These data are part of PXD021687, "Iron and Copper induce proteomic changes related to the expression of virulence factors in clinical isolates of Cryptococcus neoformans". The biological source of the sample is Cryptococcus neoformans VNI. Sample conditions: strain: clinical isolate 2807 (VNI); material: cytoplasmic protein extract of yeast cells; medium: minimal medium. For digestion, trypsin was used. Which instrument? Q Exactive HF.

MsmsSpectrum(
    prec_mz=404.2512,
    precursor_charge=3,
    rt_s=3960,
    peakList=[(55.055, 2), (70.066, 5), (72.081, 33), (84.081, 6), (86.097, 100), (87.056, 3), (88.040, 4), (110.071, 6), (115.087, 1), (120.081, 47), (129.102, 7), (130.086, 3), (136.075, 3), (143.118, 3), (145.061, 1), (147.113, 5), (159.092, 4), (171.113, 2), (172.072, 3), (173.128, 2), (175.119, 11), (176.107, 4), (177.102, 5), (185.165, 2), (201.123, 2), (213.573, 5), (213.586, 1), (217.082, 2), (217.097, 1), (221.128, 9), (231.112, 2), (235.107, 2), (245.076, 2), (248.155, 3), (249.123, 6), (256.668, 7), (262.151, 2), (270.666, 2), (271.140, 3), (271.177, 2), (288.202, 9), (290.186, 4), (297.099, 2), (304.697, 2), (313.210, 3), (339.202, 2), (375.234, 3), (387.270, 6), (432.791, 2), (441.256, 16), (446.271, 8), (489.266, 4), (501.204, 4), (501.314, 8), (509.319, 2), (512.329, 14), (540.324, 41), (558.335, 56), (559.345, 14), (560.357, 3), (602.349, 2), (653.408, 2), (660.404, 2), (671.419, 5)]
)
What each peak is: immonium V at 72.081 | immonium L/I at 86.097 | immonium N at 87.056 | LG-CO internal at 143.118 | LG internal at 171.113 | GN internal at 172.072 | y1 at 175.119 | b5-NH3²⁺ at 262.151 | b5²⁺ at 270.666 | GNV internal at 271.140 | y2-NH3 at 271.177 | y2 at 288.202 | y3 at 387.270 | b4 at 441.256 | y4 at 501.314 | a5 at 512.329 | b5 at 540.324 | y5 at 558.335 | b6 at 653.408 | y6 at 671.419
Top candidate: GRLNVLGNVIR
Confidence: 0.99
Alternatives: nothing close
Modifications: none; Molecular formula: C52H95N19O14; Calculated mass: 1209.7306 Da; Share of listed intensity explained: 61%; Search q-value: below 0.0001; Protein: 2-oxoglutarate dehydrogenase, mitochondrial (CNAG_03674, J9VKN8); Residues: 312-322; Organism: Cryptococcus neoformans; Observed mass: 1209.732 Da; Order not fixed by the main ion series: G1-N4